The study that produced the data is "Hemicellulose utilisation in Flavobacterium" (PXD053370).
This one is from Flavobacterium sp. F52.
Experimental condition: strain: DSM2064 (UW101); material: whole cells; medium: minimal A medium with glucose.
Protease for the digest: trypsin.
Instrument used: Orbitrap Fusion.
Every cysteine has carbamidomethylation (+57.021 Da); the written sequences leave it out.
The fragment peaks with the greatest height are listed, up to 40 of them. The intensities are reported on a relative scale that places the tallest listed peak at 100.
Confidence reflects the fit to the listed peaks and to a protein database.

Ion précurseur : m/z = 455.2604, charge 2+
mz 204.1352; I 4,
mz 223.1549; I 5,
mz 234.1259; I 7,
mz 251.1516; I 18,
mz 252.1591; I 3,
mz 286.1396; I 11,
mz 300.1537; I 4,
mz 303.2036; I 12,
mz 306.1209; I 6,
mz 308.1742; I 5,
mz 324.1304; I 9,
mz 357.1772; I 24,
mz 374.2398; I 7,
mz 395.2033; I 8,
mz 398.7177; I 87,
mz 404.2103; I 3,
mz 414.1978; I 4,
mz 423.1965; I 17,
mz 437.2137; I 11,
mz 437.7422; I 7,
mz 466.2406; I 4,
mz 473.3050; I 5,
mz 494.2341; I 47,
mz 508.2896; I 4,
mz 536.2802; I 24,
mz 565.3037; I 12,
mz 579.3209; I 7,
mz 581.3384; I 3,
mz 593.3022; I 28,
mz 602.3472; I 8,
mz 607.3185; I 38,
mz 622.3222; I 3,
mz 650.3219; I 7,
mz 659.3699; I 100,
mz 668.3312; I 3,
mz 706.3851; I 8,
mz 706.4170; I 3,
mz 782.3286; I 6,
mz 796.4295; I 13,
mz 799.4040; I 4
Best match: IHGEVAVGK
Estimated probability: 99%
Alternative assignments: none close
Mods: none
Formula: C40H68N12O12
Monoisotopic mass: 908.5080 Da
Error: -1.9 ppm
Intensity explained: 74%
Measured neutral mass: 908.506 Da
Order not shown by the fragments: G8-K9
Assigned peaks:
mz 204.1352; I 4; annotation y2,
mz 223.1549; I 5; annotation a2,
mz 234.1259; I 7; annotation n/a,
mz 251.1516; I 18; annotation b2,
mz 252.1591; I 3; annotation n/a,
mz 286.1396; I 11; annotation int. GEV,
mz 300.1537; I 4; annotation int. EVA,
mz 303.2036; I 12; annotation y3,
mz 306.1209; I 6; annotation int. HGE-H2O,
mz 308.1742; I 5; annotation b3,
mz 324.1304; I 9; annotation int. HGE,
mz 357.1772; I 24; annotation int. GEVA,
mz 374.2398; I 7; annotation y4,
mz 395.2033; I 8; annotation n/a,
mz 398.7177; I 87; annotation y8++,
mz 404.2103; I 3; annotation n/a,
mz 414.1978; I 4; annotation n/a,
mz 423.1965; I 17; annotation int. HGEV,
mz 437.2137; I 11; annotation b4,
mz 437.7422; I 7; annotation n/a,
mz 466.2406; I 4; annotation n/a,
mz 473.3050; I 5; annotation y5,
mz 494.2341; I 47; annotation n/a,
mz 508.2896; I 4; annotation a5,
mz 536.2802; I 24; annotation b5,
mz 565.3037; I 12; annotation n/a,
mz 579.3209; I 7; annotation a6,
mz 581.3384; I 3; annotation n/a,
mz 593.3022; I 28; annotation n/a,
mz 602.3472; I 8; annotation y6,
mz 607.3185; I 38; annotation b6,
mz 622.3222; I 3; annotation n/a,
mz 650.3219; I 7; annotation n/a,
mz 659.3699; I 100; annotation y7,
mz 668.3312; I 3; annotation n/a,
mz 706.3851; I 8; annotation b7,
mz 706.4170; I 3; annotation n/a,
mz 782.3286; I 6; annotation n/a,
mz 796.4295; I 13; annotation y8,
mz 799.4040; I 4; annotation n/a